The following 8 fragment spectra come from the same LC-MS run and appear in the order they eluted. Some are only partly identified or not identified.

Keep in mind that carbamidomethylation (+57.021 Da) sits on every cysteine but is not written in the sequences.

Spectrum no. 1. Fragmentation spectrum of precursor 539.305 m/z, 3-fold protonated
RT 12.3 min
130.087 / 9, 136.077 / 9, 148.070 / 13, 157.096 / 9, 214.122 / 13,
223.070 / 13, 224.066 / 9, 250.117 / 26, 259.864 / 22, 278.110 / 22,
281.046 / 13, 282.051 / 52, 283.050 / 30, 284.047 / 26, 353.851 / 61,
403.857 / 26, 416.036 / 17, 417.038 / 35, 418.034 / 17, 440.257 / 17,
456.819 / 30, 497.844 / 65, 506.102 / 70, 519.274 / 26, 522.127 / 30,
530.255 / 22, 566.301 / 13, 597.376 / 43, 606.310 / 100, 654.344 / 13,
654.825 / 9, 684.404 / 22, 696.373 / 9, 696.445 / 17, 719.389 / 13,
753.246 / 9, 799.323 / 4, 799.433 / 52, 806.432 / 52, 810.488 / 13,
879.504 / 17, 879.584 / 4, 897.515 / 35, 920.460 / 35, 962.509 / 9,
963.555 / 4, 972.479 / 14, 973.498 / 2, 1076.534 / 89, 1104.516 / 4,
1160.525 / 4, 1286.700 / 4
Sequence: KAIVANVNSISPSSTK
Posterior probability: 90%
Alternatives: none found
Share of listed intensity explained: 30%; Neutral mass: 1614.893 Da; Order taken from the database: K1-N6, P12-K16
Peaks accounted for: 130.087 y1-NH3, 440.257 b9-H2O 2+, 519.274 y5, 597.376 b6, 606.310 y6, 696.445 b7, 719.389 y7, 806.432 y8, 810.488 b8, 879.504 b9-H2O, 897.515 b9, 920.460 y9

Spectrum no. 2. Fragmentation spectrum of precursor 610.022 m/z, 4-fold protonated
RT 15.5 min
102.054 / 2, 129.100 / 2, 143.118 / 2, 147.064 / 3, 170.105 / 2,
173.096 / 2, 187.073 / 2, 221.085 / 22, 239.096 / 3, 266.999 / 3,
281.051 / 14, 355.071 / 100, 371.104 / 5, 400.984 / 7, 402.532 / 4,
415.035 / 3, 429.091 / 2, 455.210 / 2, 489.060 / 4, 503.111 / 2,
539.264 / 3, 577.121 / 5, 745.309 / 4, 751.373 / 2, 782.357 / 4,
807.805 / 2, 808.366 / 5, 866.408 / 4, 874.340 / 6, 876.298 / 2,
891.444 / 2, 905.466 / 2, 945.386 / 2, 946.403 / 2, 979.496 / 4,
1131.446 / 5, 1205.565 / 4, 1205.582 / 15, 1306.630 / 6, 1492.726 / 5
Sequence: GKEDDAEEAGETPEIDFDDAKR
Posterior probability: 90%
Alternatives: none found
Share of listed intensity explained: 22%; Neutral mass: 2436.059 Da; Order taken from the database: G1-E7, G10-E11, P13-E14, F17-R22
Peaks accounted for: 102.054 Imm-E, 402.532 y10 3+, 745.309 b7, 751.373 y6, 782.357 y14 2+, 866.408 y7, 874.340 b8, 945.386 b9, 979.496 y8, 1131.446 b11, 1205.582 y10, 1306.630 y11

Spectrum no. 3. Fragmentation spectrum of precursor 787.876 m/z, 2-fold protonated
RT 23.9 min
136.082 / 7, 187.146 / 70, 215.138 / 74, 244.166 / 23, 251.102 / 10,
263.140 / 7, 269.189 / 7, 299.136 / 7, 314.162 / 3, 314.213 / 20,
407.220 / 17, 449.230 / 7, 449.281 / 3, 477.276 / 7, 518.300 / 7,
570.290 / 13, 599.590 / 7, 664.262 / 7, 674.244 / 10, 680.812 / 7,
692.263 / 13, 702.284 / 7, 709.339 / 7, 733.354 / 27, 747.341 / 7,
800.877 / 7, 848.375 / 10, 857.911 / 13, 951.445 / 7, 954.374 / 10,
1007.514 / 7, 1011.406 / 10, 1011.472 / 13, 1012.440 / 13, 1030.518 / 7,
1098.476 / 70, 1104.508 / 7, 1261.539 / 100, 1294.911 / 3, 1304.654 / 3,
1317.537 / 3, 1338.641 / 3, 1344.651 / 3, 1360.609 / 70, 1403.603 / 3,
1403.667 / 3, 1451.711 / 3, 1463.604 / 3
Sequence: TLVYSYDYYYPK
Posterior probability: 99%
Alternatives: none found
Share of listed intensity explained: 66%; Neutral mass: 1573.737 Da; Order taken from the database: T1-L2, S5-Y6, P11-K12
Peaks accounted for: 187.146 a2, 215.138 b2, 244.166 y2, 251.102 internal YS, 263.140 internal VY, 477.276 b4, 570.290 y4, 680.812 y10 2+, 733.354 y5, 848.375 y6, 1098.476 y8, 1261.539 y9, 1360.609 y10

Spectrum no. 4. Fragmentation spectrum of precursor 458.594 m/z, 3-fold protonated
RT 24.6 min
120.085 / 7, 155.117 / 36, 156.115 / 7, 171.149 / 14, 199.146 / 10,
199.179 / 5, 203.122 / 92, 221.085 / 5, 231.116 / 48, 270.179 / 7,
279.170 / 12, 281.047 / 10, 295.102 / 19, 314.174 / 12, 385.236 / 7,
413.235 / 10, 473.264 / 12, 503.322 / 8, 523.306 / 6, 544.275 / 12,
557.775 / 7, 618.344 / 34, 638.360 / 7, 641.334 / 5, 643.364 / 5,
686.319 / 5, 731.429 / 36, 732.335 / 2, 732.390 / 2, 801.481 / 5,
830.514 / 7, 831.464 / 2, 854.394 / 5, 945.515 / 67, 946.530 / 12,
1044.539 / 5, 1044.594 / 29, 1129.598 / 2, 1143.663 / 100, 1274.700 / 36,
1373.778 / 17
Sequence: VMVVDVIDDKLK
Posterior probability: 99%
Alternatives: none found
Share of listed intensity explained: 67%; Neutral mass: 1372.760 Da; Order taken from the database: D9-K12
Peaks accounted for: 203.122 a2, 231.116 b2, 473.264 y8 2+, 503.322 y4, 544.275 b5, 618.344 y5, 731.429 y6, 945.515 y8, 1044.594 y9, 1143.663 y10, 1274.700 y11, 1373.778 precursor

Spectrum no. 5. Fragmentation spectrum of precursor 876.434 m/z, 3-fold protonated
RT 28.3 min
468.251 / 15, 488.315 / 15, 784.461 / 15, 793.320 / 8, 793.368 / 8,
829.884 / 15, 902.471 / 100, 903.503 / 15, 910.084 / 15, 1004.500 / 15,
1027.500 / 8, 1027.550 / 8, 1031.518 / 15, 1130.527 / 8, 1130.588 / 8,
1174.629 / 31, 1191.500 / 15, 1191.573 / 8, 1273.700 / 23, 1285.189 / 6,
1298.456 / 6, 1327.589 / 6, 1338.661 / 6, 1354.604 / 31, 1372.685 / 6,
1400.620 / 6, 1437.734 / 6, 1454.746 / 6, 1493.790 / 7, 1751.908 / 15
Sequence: VKADLVASGDAFVYCEPEGMIISR
Posterior probability: 90%
Alternatives: none found
Share of listed intensity explained: 55%; Neutral mass: 2626.280 Da; Order taken from the database: V1-S8, G9-A11, P17-M20, I21-R24
Peaks accounted for: 488.315 y4, 784.461 b8, 902.471 y8, 1027.550 b11, 1031.518 y9, 1174.629 b12, 1191.573 y10, 1273.700 b13, 1354.604 y11

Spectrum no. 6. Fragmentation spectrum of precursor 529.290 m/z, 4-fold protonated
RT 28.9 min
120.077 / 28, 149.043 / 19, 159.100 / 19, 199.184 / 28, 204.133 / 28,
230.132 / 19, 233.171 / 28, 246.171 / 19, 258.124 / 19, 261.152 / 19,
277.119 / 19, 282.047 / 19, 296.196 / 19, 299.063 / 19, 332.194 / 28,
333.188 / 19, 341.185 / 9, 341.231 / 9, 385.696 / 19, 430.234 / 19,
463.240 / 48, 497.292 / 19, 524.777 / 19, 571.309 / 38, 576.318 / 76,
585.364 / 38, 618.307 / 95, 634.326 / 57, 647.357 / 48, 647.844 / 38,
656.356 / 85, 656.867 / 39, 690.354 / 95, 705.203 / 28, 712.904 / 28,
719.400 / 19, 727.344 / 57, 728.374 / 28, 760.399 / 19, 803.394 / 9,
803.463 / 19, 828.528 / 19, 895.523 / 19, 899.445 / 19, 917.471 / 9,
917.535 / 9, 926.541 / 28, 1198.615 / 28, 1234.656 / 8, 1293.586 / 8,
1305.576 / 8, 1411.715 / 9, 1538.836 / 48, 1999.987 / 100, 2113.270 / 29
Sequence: NRNENVKLETLLNLMGAGK
Posterior probability: 90%
Alternatives: none found
Share of listed intensity explained: 38%; Neutral mass: 2113.131 Da; Order taken from the database: N1-V6, K7-T10, G16-A17, G18-K19
Peaks accounted for: 204.133 y2, 332.194 y4, 463.240 y5, 524.777 precursor-H2O 4+, 576.318 y6, 647.357 b11-H2O 2+, 647.844 b11-NH3 2+, 656.356 b11 2+, 690.354 y7, 712.904 b12 2+, 727.344 b6, 1198.615 b10, 1538.836 b13

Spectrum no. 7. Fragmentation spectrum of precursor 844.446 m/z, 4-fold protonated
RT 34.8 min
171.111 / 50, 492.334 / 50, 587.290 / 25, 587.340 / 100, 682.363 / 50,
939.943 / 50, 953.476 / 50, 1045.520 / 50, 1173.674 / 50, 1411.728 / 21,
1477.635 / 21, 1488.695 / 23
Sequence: TPVPDEYDDTRILAYEPLIPPALLQHEIR
Posterior probability: 60%
Alternatives: none found
Neutral mass: 3373.755 Da
Peaks accounted for: 171.111 a2, 587.340 y10 2+, 682.363 y5, 939.943 b16 2+, 1173.674 y10

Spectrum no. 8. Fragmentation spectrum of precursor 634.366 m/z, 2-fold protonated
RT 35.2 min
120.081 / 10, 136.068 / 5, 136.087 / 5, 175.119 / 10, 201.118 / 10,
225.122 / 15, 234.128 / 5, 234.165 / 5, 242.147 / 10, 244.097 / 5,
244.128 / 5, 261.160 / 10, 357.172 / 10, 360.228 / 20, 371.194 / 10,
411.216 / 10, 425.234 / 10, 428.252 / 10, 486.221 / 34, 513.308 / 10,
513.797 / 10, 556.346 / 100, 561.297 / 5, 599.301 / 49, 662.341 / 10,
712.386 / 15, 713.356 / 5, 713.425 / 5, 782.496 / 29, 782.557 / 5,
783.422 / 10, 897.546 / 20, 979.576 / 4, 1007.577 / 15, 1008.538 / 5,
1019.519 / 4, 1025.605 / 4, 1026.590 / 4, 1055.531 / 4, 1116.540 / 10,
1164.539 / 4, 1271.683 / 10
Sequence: (+42.01)-SLQDLIPVVNK
Posterior probability: 99%
Alternatives: none found
Share of listed intensity explained: 57%; Neutral mass: 1266.717 Da; Order taken from the database: S1-L2, P7-V8, N10-K11
Peaks accounted for: 225.122 b2-H2O, 244.128 y2-NH3, 261.160 y2, 360.228 y3, 371.194 b3, 486.221 b4, 513.308 y9 2+, 556.346 y5, 599.301 b5, 712.386 b6, 897.546 y8, 1007.577 b9, 1025.605 y9

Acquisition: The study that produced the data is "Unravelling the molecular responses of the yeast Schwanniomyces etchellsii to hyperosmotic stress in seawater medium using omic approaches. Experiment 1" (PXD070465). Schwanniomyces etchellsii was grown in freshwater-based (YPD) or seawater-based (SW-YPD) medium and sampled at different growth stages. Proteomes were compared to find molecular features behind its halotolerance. Cells lysed, protein cleaned on 1D SDS-PAGE gel, trypsin digestion; nanoLC C18, 45 min gradient, TripleTOF 6600plus in SWATH mode, spectral library from gel slices. Conditions of this sample: organism: Schwanniomyces etchellsii; strain: CECT 11406; material: yeast cells. For digestion, trypsin was used. Instrument used: TripleTOF 6600+.